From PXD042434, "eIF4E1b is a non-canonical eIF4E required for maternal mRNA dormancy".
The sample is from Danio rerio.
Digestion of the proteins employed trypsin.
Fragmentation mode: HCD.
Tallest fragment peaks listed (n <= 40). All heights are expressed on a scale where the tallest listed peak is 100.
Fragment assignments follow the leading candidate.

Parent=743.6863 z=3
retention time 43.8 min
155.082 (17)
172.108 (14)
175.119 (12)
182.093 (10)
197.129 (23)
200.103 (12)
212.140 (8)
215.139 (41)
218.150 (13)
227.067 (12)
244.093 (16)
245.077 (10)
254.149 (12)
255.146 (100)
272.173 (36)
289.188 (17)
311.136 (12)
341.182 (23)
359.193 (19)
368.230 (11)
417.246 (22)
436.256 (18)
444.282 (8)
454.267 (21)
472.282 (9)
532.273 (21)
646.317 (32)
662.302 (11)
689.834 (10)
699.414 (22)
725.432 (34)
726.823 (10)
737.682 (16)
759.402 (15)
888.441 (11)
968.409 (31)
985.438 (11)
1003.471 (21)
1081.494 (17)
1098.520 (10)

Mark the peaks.
218.150 → y2 +AK
289.188 → y3 +A
417.246 → y4 +Q
532.273 → y5 +N(+0.98)
646.317 → y6 +N
759.402 → y7 +I
888.441 → y8 +E
1003.471 → y9 +D
200.103 → b2 +QA
985.438 → b8
1098.520 → b9 +L
182.093 → b2-18
311.136 → b3-17
968.409 → b8-17
1081.494 → b9-17
662.302 → b11-18^2
726.823 → b12-18^2
172.108 → a2
737.682 → p-18^3
227.067 → internal-DE-18
244.093 → internal-QD
245.077 → internal-DE

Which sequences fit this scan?
QAQQERDELQDEINN(+0.98)QAAK, 0.90; QAQQERDELQDEINNQ(+0.98)AAK, 0.05
The doubt is over which residue is modified.

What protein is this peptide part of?
Myosin-9 isoform X1 (myh9b, A0AC58J082), residues 1701 to 1719.

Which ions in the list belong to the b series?
b2, b8 and b9.

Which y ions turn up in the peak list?
y2, y3, y4, y5, y6, y7, y8 and y9.

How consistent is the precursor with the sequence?
Calculated m/z: 743.6841; error: +2.9 ppm.